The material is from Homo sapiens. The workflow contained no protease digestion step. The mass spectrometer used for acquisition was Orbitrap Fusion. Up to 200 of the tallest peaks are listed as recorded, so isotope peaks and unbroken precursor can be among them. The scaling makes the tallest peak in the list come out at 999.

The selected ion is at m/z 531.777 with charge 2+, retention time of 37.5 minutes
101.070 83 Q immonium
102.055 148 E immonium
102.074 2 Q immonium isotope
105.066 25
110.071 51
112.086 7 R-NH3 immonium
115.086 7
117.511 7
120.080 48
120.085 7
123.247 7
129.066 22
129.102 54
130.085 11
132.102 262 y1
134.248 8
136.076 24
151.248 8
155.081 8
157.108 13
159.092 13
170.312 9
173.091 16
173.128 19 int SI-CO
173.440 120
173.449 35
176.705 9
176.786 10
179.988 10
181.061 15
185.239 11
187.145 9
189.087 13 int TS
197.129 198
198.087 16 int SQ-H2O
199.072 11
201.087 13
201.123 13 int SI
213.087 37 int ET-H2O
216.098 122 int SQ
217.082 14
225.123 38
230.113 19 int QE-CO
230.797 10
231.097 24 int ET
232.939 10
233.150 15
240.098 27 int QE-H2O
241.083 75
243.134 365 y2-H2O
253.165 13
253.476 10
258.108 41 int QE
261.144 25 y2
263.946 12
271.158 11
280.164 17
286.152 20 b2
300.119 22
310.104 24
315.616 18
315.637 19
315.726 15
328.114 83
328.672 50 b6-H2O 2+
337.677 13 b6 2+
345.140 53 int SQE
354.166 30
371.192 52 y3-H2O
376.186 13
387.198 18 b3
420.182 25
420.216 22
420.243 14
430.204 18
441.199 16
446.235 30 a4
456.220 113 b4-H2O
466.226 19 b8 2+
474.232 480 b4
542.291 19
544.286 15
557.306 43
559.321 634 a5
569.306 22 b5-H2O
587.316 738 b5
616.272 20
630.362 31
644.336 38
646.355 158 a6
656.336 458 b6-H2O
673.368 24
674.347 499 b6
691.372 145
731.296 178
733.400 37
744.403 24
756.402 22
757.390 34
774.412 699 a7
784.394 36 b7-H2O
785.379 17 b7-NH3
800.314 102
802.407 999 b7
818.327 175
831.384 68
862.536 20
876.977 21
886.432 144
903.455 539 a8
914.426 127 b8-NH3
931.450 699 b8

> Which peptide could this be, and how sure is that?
{"RETSISQEI": "99%"}

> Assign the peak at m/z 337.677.
At m/z 337.677 the ion is b6 2+, which denotes the first 6 residues (RETSIS), charge 2+.

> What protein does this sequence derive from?
Mucin-16 (MUC16, Q8WXI7), residues 4898 to 4906.

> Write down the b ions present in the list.
b2, b3, b4, b5, b6, b7 and b8.